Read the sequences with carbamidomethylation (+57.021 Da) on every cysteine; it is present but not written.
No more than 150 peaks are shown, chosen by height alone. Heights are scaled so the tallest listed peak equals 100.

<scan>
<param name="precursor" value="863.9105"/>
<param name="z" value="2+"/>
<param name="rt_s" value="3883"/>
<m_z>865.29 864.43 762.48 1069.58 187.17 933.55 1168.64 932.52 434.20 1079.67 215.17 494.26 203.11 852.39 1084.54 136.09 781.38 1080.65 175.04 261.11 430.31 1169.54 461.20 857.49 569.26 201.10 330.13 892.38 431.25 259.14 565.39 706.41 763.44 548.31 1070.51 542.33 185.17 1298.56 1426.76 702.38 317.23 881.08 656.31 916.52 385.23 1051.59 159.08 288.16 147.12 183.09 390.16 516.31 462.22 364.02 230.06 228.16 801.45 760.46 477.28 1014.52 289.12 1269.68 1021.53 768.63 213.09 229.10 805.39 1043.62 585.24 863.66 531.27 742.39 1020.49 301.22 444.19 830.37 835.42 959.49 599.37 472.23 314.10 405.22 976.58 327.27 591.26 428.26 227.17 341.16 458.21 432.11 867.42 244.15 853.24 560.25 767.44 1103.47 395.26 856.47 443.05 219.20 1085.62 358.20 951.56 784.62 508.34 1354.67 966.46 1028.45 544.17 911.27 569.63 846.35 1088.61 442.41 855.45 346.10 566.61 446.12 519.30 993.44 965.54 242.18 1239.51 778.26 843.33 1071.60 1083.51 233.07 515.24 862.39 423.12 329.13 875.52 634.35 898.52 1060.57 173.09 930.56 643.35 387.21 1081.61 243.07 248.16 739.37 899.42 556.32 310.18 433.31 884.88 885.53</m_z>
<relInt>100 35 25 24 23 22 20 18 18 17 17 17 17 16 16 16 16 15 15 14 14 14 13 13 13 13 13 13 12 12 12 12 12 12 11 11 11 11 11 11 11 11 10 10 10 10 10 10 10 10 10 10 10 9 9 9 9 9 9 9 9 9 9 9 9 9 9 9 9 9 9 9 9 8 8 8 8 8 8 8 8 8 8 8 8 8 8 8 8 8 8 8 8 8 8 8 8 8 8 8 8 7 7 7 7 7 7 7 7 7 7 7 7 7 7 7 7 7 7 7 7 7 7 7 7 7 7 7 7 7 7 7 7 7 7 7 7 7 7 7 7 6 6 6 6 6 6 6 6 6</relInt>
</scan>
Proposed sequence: MANDSEFGLGASIWTK
Confidence: 0.99
PTMs: none
Elemental formula: C76H115N19O25S
Calculated monoisotopic mass: 1725.8032 Da
Share of listed intensity explained: 14%
Bonds covered: 11 of 15
Protein's organism: Nitrosopumilus maritimus
Order not fixed by the main ion series: M1-A2, D4-S5, G10-A11, S12-I13
Labelled peaks: y1 147.12 | W immonium 159.08 | a2 175.04 | b2 203.11 | y2 248.16 | b3 317.23 | y3 434.20 | b5 519.30 | y5 634.35 | y7 762.48 | y7 M+1 763.44 | b7-NH3 778.26 | b8 852.39 | b8 M+1 853.24 | y8 875.52 | y9 932.52 | b9 965.54 | y10 1079.67

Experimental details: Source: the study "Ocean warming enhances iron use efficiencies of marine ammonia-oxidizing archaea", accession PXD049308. Species sampled: Nitrosopumilus maritimus SCM1. The sample: strain: SCM1; material: whole cells; medium: trace metal clean medium with 1 mM ammonia. Peptides were generated by digestion with trypsin. The instrument in this experiment was Orbitrap Fusion. MS2 resolution: low (0.5 m/z tolerance).